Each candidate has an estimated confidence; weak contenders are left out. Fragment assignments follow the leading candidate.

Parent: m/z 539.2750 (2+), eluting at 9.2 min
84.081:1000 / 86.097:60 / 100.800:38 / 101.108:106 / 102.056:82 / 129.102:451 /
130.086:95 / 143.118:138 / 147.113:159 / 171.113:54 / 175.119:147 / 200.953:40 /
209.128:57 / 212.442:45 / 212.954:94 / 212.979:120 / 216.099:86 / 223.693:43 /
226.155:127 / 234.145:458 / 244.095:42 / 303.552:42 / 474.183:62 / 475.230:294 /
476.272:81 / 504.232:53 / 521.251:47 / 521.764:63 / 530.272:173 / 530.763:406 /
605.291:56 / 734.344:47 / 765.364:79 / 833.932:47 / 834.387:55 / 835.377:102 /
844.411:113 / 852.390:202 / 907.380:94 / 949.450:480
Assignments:
ion	m/z
y1 +K	147.113
y2 +S	234.145
y4 +LE	476.272
y7 +SSD	765.364
y8 +S	852.390
y9 +P	949.450
y9²⁺	475.230
b2 +KP	226.155
b8	844.411
y1-H2O	129.102
y1-NH3	130.086
y8-H2O	834.387
y8-NH3	835.377
b2-NH3	209.128
a1	101.108
precursor-H2O²⁺	530.272
precursor-NH3²⁺	530.763
int(PSSSD)	474.183
imm K-NH3	84.081
imm L/I	86.097
imm E	102.056
Possible peptides:
  KPSSSDLESK: firm, 99%
Modifications: none
Mass error: +0.4 ppm
Share of listed intensity explained: 78%
Bond coverage: 6 of 9
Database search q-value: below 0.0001
Source protein: Leucine-rich PPR motif-containing protein, mitochondrial (LRPPRC, A0AAA9SR44)
Residues: 669-678
Taxon: Bos taurus
Order not shown by the fragments: S4-D6, L7-E8

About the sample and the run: The sample derives from Bos taurus. Experimental condition: strain: German Holstein; material: kidney cortex and medulla; medium: total mixed ration, 15% crude protein. The proteins were cleaved with trypsin. Spectrometer: Q Exactive HF.